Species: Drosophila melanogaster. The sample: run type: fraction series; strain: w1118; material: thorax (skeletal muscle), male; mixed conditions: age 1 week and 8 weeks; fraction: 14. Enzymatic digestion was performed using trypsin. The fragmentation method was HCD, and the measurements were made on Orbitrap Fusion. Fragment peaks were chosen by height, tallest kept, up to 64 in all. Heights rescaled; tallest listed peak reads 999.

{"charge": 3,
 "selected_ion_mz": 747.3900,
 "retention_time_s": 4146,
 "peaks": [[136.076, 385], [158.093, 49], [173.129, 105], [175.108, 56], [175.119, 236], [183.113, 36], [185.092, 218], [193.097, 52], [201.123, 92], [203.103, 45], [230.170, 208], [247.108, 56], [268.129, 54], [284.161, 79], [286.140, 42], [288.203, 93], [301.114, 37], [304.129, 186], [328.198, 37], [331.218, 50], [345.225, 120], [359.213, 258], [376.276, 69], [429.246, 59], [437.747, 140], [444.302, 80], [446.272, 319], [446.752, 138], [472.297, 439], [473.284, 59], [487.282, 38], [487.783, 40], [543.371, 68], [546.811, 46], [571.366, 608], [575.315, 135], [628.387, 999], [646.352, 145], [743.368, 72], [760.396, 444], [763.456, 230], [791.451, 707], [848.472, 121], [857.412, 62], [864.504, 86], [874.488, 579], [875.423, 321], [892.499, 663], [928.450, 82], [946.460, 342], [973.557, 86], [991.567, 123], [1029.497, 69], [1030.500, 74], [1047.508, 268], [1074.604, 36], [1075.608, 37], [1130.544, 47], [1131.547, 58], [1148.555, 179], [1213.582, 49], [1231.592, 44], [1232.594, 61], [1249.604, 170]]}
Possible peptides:
1) [+229.1629]-ELVGYTVTTTADNAETGLR [99%]
PTMs: a TMT 6/10/11-plex tag on the N-terminus
Monoisotopic mass: 2239.1535 Da
Precursor mass error: -2.4 ppm
Matched intensity: 89%
Bonds covered: 18 of 18
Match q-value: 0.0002
Protein match: AT02348p (UQCR-C2, Q9VV75)
Position in protein: 111-129
Species: Drosophila melanogaster
Precursor neutral mass: 2239.148 Da
Fragment matches: imm. Y (136.076), y1-NH3 (158.093), internal-TV-CO (173.129), internal-TT-CO (175.108), y1 (175.119), internal-TV-H2O (183.113), internal-TT-H2O (185.092), internal-TV (201.123), internal-TT (203.103), whole tag (230.170), y2 (288.203), internal-ADN (301.114), y3-NH3 (328.198), a1 (331.218), y3 (345.225), b1 (359.213), y4-NH3 (429.246), a2 (444.302), y4 (446.272), b2 (472.297), a3 (543.371), b3 (571.366), y5 (575.315), b4 (628.387), y6 (646.352), y7-NH3 (743.368), y7 (760.396), a5 (763.456), b5 (791.451), y8-H2O (857.412), a6 (864.504), b6-H2O (874.488), y8 (875.423), b6 (892.499), y9-H2O (928.450), y9 (946.460), b7-H2O (973.557), b7 (991.567), y10-H2O (1029.497), y10-H2O isotope (1030.500), y10 (1047.508), b8-H2O (1074.604), b8-H2O isotope (1075.608), y11-H2O (1130.544), y11-H2O isotope (1131.547), y11 (1148.555), y12-H2O (1231.592), y12-H2O isotope (1232.594), y12 (1249.604)